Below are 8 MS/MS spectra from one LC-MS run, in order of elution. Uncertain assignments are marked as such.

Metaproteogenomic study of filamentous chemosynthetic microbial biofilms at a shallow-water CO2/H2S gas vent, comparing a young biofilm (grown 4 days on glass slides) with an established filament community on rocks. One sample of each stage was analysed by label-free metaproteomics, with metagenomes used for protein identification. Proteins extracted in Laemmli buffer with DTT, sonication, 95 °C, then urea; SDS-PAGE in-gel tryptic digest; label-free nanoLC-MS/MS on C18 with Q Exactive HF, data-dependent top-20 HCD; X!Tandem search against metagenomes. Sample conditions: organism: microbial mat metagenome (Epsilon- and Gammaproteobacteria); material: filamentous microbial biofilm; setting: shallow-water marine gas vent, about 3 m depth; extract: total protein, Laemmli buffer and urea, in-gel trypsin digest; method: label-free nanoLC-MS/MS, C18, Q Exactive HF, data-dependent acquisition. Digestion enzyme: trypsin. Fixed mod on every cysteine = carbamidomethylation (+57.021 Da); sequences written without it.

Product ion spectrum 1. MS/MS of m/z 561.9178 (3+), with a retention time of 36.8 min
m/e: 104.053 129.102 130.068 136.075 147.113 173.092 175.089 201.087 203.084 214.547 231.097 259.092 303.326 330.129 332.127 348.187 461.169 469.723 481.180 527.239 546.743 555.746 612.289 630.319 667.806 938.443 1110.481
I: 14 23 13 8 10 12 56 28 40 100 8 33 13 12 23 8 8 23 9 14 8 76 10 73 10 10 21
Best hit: MAEEIGN[Deamidated]GGGHPNASGGK - high
PTMs: deamidation on N7
Calculated mass: 1682.7318 Da
Bonds covered: 9 of 17
Neutral mass: 1682.732 Da
Residues the ladder does not order: M1-A2, G8-H11, P12-A14, S15-G17
What each peak is: 104.053 = imm M; 129.102 = y1-H2O; 147.113 = y1; 173.092 = internal-AE-CO; 175.089 = a2; 201.087 = internal-AE; 203.084 = b2; 231.097 = internal-EE-CO; 259.092 = internal-EE; 330.129 = internal-AEE; 332.127 = b3; 348.187 = y4; 461.169 = b4; 469.723 = y11²⁺; 527.239 = y12²⁺; 546.743 = y13-H2O²⁺; 555.746 = y13²⁺; 612.289 = y14²⁺; 630.319 = y7; 667.806 = y15-H2O²⁺; 938.443 = y11; 1110.481 = y13

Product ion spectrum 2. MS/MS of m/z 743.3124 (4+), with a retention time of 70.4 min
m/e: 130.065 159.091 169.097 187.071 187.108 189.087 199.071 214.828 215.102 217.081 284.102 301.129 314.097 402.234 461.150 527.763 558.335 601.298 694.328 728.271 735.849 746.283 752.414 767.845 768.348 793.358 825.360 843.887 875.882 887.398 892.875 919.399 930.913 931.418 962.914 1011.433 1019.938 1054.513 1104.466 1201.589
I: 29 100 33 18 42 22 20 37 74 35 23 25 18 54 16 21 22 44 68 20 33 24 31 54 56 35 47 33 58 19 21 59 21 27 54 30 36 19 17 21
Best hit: unidentified
Neutral mass: 2969.220 Da

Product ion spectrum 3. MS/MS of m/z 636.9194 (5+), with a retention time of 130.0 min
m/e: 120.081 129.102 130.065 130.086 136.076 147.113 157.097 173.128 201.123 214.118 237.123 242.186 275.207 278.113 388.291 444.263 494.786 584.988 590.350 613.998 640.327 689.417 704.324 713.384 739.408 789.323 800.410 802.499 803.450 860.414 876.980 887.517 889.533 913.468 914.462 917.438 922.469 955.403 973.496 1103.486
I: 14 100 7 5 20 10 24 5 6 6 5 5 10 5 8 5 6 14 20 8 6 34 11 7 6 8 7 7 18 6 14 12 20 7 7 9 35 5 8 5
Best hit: GVAEEDIMINYTPFGHADW[Oxidation]QSIVSDIKK picked at isotope +1 - low / GVAEEDIMINYTPFGH[Oxidation]ADWQSIVSDIKK picked at isotope +1 - very low
Positional isomers that this scan does not fully resolve.
Neutral mass: 3179.561 Da (M+1 peak)
What each peak is for the leading candidate: 120.081 = imm F; 129.102 = a2; 130.086 = y1-NH3; 136.076 = imm Y; 147.113 = y1; 157.097 = b2; 173.128 = internal-SI-CO; 201.123 = internal-SI; 242.186 = internal-IK; 275.207 = y2; 278.113 = internal-NY; 388.291 = y3; 590.350 = y5; 689.417 = y6; 800.410 = y14²⁺; 802.499 = y7; 889.533 = y8; 913.468 = y16-H2O²⁺; 922.469 = y16²⁺

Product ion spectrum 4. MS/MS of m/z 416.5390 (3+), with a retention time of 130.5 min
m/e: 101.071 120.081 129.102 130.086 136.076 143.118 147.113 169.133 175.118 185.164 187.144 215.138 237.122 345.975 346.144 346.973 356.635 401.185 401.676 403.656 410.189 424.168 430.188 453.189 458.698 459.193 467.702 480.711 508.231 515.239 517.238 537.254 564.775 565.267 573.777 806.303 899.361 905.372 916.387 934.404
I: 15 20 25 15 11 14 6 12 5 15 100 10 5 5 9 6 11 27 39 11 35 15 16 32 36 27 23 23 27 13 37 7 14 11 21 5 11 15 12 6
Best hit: TLVDMNYLLK with a calcium ion in place of two protons (+37.947 Da) (unlocalised) - fairly high
Neutral mass: 1246.595 Da
What each peak is: 129.102 = y1-H2O; 130.086 = y1-NH3; 136.076 = imm Y; 147.113 = y1; 187.144 = y3²⁺; 215.138 = b2; 458.698 = y7-H2O²⁺; 459.193 = y7-NH3²⁺; 467.702 = y7²⁺; 508.231 = y8-H2O²⁺; 517.238 = y8²⁺; 564.775 = y9-H2O²⁺; 565.267 = y9-NH3²⁺; 573.777 = y9²⁺; 916.387 = y7-H2O; 934.404 = y7

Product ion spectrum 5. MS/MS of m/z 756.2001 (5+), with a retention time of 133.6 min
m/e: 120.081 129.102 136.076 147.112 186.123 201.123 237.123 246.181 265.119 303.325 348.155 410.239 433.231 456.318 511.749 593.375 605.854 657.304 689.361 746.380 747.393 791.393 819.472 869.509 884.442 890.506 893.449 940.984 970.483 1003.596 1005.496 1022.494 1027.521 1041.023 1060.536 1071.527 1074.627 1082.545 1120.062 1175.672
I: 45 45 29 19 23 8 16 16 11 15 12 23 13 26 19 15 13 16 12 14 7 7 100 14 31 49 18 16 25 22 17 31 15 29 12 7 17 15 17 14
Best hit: LGNKFEGFEVFTTRPDTIQGVTYTALAPEHPIVK picked at isotope +1 - fairly high
PTMs: none
Calculated mass: 3774.9621 Da
Bonds covered: 14 of 33
Neutral mass: 3775.964 Da (M+1 peak)
Residues the ladder does not order: L1-E6, V10-T17, I18-Y23, P28-E29, P31-I32
What each peak is: 120.081 = imm F; 129.102 = y1-H2O; 136.076 = imm Y; 147.112 = y1; 201.123 = internal-VT; 237.123 = internal-TY-CO; 246.181 = y2; 265.119 = internal-TY; 410.239 = y7²⁺; 456.318 = y4; 511.749 = b9²⁺; 593.375 = y5; 689.361 = b6; 746.380 = b7; 819.472 = y7; 890.506 = y8; 893.449 = b8; 970.483 = b17²⁺; 1003.596 = y9; 1022.494 = b9; 1074.627 = y10; 1082.545 = b19-NH3²⁺; 1175.672 = y11

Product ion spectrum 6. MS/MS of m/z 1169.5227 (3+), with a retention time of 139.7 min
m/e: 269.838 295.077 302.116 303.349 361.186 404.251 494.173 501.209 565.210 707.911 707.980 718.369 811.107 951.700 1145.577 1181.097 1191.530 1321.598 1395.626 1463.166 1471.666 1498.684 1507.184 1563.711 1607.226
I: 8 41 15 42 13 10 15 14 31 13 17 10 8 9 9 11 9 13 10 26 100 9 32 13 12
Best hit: MM[Dioxidation]AQAPGFSTAWENSLQEAEREYEANESGLK - very low / M[Dioxidation]MAQAPGFSTAWENSLQEAEREYEANESGLK - very low
Positional isomers that this scan does not fully resolve.
Neutral mass: 3505.546 Da
What each peak is for the leading candidate: 295.077 = b2; 404.251 = y4; 494.173 = b4; 501.209 = internal-AWEN; 565.210 = b5; 718.369 = y7; 1191.530 = y20²⁺; 1463.166 = y26-NH3²⁺; 1471.666 = y26²⁺; 1498.684 = y27-NH3²⁺; 1507.184 = y27²⁺

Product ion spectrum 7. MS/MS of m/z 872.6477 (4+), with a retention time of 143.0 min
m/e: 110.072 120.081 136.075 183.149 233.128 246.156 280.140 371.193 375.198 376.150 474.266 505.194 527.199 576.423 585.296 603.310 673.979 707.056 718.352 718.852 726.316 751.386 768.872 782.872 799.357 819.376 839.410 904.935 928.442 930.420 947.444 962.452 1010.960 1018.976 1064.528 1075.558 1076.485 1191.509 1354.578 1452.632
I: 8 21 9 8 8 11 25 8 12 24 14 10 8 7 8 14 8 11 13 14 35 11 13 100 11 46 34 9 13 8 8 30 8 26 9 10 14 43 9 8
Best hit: no reliable match
Neutral mass: 3486.562 Da

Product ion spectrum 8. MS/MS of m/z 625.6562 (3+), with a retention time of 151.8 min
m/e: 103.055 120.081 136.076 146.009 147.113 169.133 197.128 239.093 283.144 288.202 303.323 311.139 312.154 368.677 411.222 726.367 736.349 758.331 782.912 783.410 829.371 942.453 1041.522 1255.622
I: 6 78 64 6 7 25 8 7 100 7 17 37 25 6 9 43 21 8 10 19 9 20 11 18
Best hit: FYLPVDVVIAPEFTDK + a sodium ion in place of a proton (+21.982 Da) (site open) - fairly high
Neutral mass: 1873.947 Da
What each peak is: 120.081 = imm F; 136.076 = imm Y; 147.113 = y1; 169.133 = internal-PV-CO; 197.128 = internal-PV; 283.144 = a2; 311.139 = b2; 312.154 = internal-PVD; 411.222 = internal-PVDV; 726.367 = y13²⁺; 758.331 = y6; 782.912 = y14²⁺; 829.371 = y7; 942.453 = y8; 1041.522 = y9; 1255.622 = y11